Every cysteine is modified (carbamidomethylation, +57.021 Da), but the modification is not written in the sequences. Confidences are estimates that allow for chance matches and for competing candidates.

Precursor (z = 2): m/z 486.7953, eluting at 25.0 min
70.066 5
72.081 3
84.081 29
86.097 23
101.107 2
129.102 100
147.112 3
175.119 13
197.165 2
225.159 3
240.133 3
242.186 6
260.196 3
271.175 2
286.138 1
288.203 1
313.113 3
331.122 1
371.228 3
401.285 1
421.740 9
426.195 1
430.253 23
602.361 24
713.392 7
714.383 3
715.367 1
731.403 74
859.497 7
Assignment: LKENSLIR 0.99
Modifications: none | Chemical formula: C42H77N13O13 | Calculated monoisotopic mass: 971.5764 Da | Matched intensity: 66% | Cleavages seen: 6 of 7 | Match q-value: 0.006 | Protein's organism: Mytilus edulis
Matched peaks: y1 175.119, y2 288.203, y3 401.285, y5 602.361, y6 731.403, y7 859.497, y7(2+) 430.253, b2 242.186, b3 371.228, y2-NH3 271.175, y6-H2O 713.392, y6-NH3 714.383, y7-NH3(2+) 421.740, b2-NH3 225.159, internal-ENS-H2O 313.113, internal-ENS 331.122, imm. K-NH3 84.081, imm. L/I 86.097, imm. K 101.107

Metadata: Organism of origin: Mytilus edulis. Experimental condition: material: digestive gland mitochondria; extract: phosphoprotein enrichment; treatment: hypoxia-reoxygenation (10 min anoxia, 15 min reoxygenation). Protein digestion was performed with trypsin. The instrument in this experiment was Q Exactive.